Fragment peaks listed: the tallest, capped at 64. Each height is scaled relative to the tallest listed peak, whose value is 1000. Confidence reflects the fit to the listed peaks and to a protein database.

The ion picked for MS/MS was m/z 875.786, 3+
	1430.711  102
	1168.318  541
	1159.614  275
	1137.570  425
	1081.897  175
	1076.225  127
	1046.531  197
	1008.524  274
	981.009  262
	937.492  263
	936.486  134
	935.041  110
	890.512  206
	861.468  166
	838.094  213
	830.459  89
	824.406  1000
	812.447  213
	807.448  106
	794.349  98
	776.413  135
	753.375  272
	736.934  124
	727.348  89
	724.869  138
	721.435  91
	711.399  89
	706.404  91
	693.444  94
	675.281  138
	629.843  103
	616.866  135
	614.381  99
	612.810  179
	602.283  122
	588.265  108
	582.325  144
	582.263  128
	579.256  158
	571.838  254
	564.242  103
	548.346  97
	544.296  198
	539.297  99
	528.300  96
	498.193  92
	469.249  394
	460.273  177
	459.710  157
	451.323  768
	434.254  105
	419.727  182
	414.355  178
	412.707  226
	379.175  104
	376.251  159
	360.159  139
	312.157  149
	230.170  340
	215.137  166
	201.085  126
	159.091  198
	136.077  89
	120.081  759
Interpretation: [TMTpro]-AFDDAIAELDTLSEESYK[TMTpro], confident, 99%
Bonds covered: 11 of 17; Neutral mass: 2624.336 Da
Assigned peaks:
m/z 451.323: y1
m/z 614.381: y2
m/z 830.459: y4
m/z 1046.531: y6
m/z 1159.614: y7
m/z 376.251: b1
m/z 753.375: b4
m/z 824.406: b5
m/z 937.492: b6
m/z 1008.524: b7
m/z 1137.570: b8
m/z 812.447: y4-H2O
m/z 120.081: imm(F)
m/z 136.077: imm(Y)

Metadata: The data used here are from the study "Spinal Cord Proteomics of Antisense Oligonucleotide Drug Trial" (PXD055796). The sample analysed here came from Homo sapiens. Experimental condition: run type: fraction series; material: spinal cord tissue; extract: high-pH reversed-phase peptide fraction; fraction: 55. Proteins were cut into peptides with trypsin. Setup: Orbitrap Astral, HCD.